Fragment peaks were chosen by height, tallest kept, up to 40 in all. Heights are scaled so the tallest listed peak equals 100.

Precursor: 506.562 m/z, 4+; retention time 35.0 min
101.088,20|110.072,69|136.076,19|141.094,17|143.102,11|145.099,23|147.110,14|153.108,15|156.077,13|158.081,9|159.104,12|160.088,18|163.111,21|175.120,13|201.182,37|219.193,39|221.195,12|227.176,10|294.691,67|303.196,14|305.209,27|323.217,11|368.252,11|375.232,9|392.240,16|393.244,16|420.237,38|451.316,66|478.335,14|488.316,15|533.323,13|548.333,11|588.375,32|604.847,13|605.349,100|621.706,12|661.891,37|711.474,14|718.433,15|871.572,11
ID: (+304.21)-DIEK(+304.21)DLLHK(+304.21) - 0.99
Share of listed intensity explained: 53% | Cleavages seen: 6 of 8 | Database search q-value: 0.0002 | Protein match: Enoyl-CoA delta isomerase 2 (C7M84_006461, A0A423TEU8) | Protein positions: 130-138 | Organism: Penaeus vannamei | Order not fixed by the main ion series: E3-D5
Assigned peaks:
| m/z | ion |
|---|---|
| 110.07 | imm H |
| 227.18 | LL internal |
| 294.69 | y2 2+ |
| 305.21 | cleaved tag |
| 392.24 | a1 |
| 420.24 | b1 |
| 451.32 | y1 |
| 533.32 | b2 |
| 548.33 | K(+304.21)D internal |
| 588.38 | y2 |
| 605.35 | b5 2+ |
| 661.89 | b6 2+ |
| 718.43 | b7 2+ |

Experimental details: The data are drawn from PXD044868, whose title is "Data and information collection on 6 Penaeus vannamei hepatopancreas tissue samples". Organism(s): Penaeus vannamei. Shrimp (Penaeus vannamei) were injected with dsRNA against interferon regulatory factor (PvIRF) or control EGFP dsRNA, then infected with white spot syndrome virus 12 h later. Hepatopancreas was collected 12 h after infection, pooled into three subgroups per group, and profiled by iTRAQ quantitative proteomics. Sample details: material: hepatopancreas; treatment: white spot syndrome virus infection; time: 12 h post infection. The protease here was trypsin. Acquisition instrument: Q Exactive HF.